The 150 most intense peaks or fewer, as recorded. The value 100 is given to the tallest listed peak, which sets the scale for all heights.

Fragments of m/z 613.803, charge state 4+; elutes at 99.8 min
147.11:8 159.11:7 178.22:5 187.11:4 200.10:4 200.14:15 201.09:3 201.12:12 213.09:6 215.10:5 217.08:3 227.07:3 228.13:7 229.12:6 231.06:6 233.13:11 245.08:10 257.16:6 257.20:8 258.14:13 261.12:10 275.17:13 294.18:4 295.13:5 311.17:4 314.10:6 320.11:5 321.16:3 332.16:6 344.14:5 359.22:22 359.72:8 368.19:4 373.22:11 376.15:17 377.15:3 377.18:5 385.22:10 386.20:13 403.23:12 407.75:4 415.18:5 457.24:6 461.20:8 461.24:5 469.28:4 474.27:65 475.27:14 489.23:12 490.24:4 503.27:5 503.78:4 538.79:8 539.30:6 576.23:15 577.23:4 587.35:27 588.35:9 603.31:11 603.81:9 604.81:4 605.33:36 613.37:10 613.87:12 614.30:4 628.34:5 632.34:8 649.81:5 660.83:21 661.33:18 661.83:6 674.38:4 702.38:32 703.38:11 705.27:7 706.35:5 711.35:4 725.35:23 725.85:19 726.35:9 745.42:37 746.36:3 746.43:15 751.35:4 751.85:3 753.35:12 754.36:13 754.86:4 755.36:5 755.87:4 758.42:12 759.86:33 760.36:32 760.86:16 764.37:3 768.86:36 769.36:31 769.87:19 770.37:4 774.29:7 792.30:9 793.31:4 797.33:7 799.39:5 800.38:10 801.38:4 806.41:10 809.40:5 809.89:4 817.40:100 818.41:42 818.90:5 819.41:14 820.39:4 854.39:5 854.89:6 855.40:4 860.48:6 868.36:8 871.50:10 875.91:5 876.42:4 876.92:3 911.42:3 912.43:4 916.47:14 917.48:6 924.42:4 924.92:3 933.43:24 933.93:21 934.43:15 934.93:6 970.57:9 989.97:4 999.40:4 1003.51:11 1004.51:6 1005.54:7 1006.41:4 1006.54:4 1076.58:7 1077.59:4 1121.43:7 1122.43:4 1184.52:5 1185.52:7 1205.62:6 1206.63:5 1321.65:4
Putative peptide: KKPDYLPYAEDESVDDLAQQK, 99%
Mods: none | Theoretical neutral mass: 2451.1805 Da | Explained intensity: 76% | From protein: U4/U6.U5 tri-snRNP-associated protein 1 (Sart1, Q9Z315) | Location: 309-329 | Neutral mass: 2451.183 Da | Stretches of unproven order: P3-D4, P7-Y8
Explained peaks: 147.11 y1; 275.17 y2; 403.23 y3; 474.27 y4; 587.35 y5; 294.18 y5^2; 702.38 y6; 817.40 y7; 916.47 y8; 1003.51 y9; 854.39 y15^2; 257.20 b2; 469.28 b4; 632.34 b5; 745.42 b6; 373.22 b6^2; 1005.54 b8; 503.27 b8^2; 1076.58 b9; 538.79 b9^2; 1205.62 b10; 603.31 b10^2; 660.83 b11^2; 725.35 b12^2; 768.86 b13^2; 875.91 b15^2; 933.43 b16^2; 989.97 b17^2; 257.16 y2-18; 258.14 y2-17; 385.22 y3-18; 386.20 y3-17; 457.24 y4-17; 799.39 y7-18; 800.38 y7-17; 759.86 b13-18^2; 809.40 b14-18^2; 924.42 b16-18^2; 159.11 internal SV-28; 187.11 internal SV; 200.10 internal AQ; 201.09 internal AE; 201.12 internal DL-28; 213.09 internal PD; 215.10 internal VD; 217.08 internal ES; 227.07 internal ED-18; 229.12 internal DL; 231.06 internal DD; 233.13 internal PY-28; 245.08 internal ED; 261.12 internal PY; 332.16 internal PYA; 344.14 internal DDL; 376.15 internal PDY; 415.18 internal DDLA; 461.20 internal PYAE; 489.23 internal PDYL; 576.23 internal PYAED; 705.27 internal PYAEDE; 377.15 internal PDY M+1; 475.27 y4 M+1; 490.24 internal PDYL M+1; 503.78 b8^2 M+1; 539.30 b9^2 M+1; 577.23 internal PYAED M+1; 588.35 y5 M+1; 603.81 b10^2 M+1; 661.33 b11^2 M+1; 661.83 b11^2 M+2; 703.38 y6 M+1; 725.85 b12^2 M+1; 726.35 b12^2 M+2; 746.43 b6 M+1; 760.36 b13-18^2 M+1; 760.86 b13-18^2 M+2; 769.36 b13^2 M+1; 769.87 b13^2 M+2; 770.37 b13^2 M+3; 801.38 y7-17 M+1; 809.89 b14-18^2 M+1; 818.41 y7 M+1; 819.41 y7 M+2; 854.89 y15^2 M+1; 855.40 y15^2 M+2; 876.42 b15^2 M+1; 876.92 b15^2 M+2; 917.48 y8 M+1; 924.92 b16-18^2 M+1; 933.93 b16^2 M+1; 934.43 b16^2 M+2; 934.93 b16^2 M+3; 1004.51 y9 M+1; 1006.54 b8 M+1; 1077.59 b9 M+1; 1206.63 b10 M+1

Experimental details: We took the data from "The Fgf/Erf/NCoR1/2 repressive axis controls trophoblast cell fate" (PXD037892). Species of origin: Mus musculus. Conditions of this sample: strain: TSGFP trophoblast stem cell line; material: trophoblast stem cells; genotype: Tbl1x-3xFlag overexpression; treatment: PD0325901; dose: 3 µM; extract: anti-FLAG co-immunoprecipitation of nuclear extract, on-bead digest; method: Orbitrap Fusion Lumos. The peptides result from digestion with trypsin. Dissociation method: HCD.